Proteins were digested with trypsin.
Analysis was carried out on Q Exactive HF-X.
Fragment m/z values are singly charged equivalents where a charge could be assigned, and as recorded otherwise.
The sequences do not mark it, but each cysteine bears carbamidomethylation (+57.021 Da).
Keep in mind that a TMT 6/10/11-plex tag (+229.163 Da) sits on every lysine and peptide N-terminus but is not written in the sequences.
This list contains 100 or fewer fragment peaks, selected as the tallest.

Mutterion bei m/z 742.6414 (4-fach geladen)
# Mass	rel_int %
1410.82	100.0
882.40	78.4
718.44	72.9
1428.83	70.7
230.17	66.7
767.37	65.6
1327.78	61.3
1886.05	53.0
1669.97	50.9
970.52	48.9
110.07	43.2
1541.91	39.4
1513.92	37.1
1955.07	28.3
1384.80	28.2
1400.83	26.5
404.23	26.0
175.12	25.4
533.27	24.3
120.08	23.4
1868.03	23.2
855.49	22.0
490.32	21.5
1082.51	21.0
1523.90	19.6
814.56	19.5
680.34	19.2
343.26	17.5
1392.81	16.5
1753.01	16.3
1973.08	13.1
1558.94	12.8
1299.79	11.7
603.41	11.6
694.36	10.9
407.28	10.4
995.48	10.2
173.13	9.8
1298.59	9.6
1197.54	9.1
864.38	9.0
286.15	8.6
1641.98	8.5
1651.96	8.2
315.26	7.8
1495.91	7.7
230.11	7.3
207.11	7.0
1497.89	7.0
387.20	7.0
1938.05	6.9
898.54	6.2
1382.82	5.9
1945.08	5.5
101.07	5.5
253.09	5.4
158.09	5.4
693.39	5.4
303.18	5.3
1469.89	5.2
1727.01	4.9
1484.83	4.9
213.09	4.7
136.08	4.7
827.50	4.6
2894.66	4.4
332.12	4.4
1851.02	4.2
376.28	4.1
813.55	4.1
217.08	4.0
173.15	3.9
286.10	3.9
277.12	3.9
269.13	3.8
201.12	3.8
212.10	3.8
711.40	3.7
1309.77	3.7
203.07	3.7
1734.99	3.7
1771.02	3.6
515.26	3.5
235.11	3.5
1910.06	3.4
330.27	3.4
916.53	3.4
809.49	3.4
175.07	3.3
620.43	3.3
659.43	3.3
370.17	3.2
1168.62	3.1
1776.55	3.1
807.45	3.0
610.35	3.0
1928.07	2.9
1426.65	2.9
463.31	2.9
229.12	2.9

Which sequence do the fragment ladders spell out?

The neutral mass calculated from the precursor m/z 742.6414 and charge 4+ is 2966.536 Da.

y series read C-terminus first; origin at water plus a proton (19.018):
y1 175.12: +156.10 = R
y2 303.18: +128.06 = Q
y3 404.23: +101.05 = T
y4 533.27: +129.04 = E
y5 680.34: +147.07 = F
y6 767.37: +87.03 = S
y7 882.40: +115.03 = D
y8 995.48: +113.08 = L/I
y9 1082.51: +87.03 = S
y10 1197.54: +115.03 = D
y11 1298.59: +101.05 = T
y12 1426.65: +128.06 = Q
Difference between MH+ and the last y ion: 1540.89 = a stretch that the mass alone does not identify

b ladder (N-terminus first), start = proton (1.007):
b1 343.26: +342.25 = L/I with the terminal +229.16
b2 490.32: +147.06 = F
b3 603.41: +113.09 = L/I
b4 718.44: +115.03 = D
b5 855.49: +137.05 = H
b6 970.52: +115.03 = D
b7 1327.78: +357.26 = K(+229.16)
b8 1428.83: +101.05 = T
b9 1541.91: +113.08 = L/I
b10 1669.97: +128.06 = Q
b11 1771.02: +101.05 = T
b12 1886.05: +115.03 = D
b13 1973.08: +87.03 = S

Answer: the peptide is LFLDHDKTLQTDSIDSFETQR, with calculated mass 2966.539 Da. The ladders do not distinguish L from I.

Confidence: very strong
Assigned peaks:
101.07 Q immonium
110.07 H immonium
120.08 F immonium
158.09 y1-NH3
173.13 internal-SI-CO
175.07 internal-DS-CO
175.12 y1
201.12 internal-SI
203.07 internal-DS
207.11 internal-SF-CO
212.10 internal-QT-H2O
217.08 internal-TD
229.12 internal-LD
230.11 internal-QT
230.17 tag ion
235.11 internal-SF
253.09 internal-DH
277.12 internal-FE
286.15 y2-NH3
303.18 y2
315.26 a1
343.26 b1
387.20 y3-NH3
404.23 y3
490.32 b2
515.26 y4-H2O
533.27 y4
603.41 b3
610.35 internal-HDK
680.34 y5
711.40 internal-HDKT
718.44 b4
767.37 y6
827.50 a5
855.49 b5
864.38 y7-H2O
882.40 y7
970.52 b6
995.48 y8
1082.51 y9
1197.54 y10
1298.59 y11
1299.79 a7
1309.77 b7-H2O
1327.78 b7
1400.83 a8
1410.82 b8-H2O
1426.65 y12
1428.83 b8
1513.92 a9
1523.90 b9-H2O
1541.91 b9
1641.98 a10
1651.96 b10-H2O
1669.97 b10
1753.01 b11-H2O
1771.02 b11
1868.03 b12-H2O
1886.05 b12
1945.08 a13
1955.07 b13-H2O
1973.08 b13